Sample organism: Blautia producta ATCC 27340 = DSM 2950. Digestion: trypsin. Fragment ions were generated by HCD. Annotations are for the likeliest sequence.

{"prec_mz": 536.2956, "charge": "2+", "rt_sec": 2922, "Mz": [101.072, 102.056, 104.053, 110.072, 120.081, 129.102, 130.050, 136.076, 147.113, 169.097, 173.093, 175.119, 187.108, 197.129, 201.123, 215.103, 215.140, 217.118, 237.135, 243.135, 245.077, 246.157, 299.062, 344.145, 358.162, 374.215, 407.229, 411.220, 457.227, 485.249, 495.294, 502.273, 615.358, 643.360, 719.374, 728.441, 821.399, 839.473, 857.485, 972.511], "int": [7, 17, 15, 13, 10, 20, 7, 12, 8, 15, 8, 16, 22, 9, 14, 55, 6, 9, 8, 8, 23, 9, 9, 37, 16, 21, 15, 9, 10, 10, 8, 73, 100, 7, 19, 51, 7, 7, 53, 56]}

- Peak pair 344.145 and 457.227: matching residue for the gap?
  Delta = 113.082; match: leucine or isoleucine (L/I) (residue mass 113.084).

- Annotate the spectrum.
  175.119 y1 +R
246.157 y2 +A
374.215 y3 +Q
502.273 y4 +Q
615.358 y5 +L
728.441 y6 +L
857.485 y7 +E
972.511 y8 +D
215.103 b2 +VD
344.145 b3 +E
457.227 b4 +L
485.249 y4-17
839.473 y7-18
187.108 a2
215.140 int(EL-28)
243.135 int(EL)
245.077 int(DE)
358.162 int(DEL)
101.072 imm(Q)
102.056 imm(E)

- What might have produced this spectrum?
  1) VDELLQQAR (99%)

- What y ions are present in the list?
  y1, y2, y3, y4, y5, y6, y7 and y8.

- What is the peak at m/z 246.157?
  The peak at m/z 246.157 is assigned to y2, which represents the last 2 residues (AR), charge 1+.

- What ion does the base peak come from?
  Ion y5 is the peak at m/z 615.358: the last 5 residues (LQQAR), charge 1+.

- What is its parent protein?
  ABC transporter substrate-binding protein (GXM18_05365, A0ABX6J4D7), residues 453 to 461.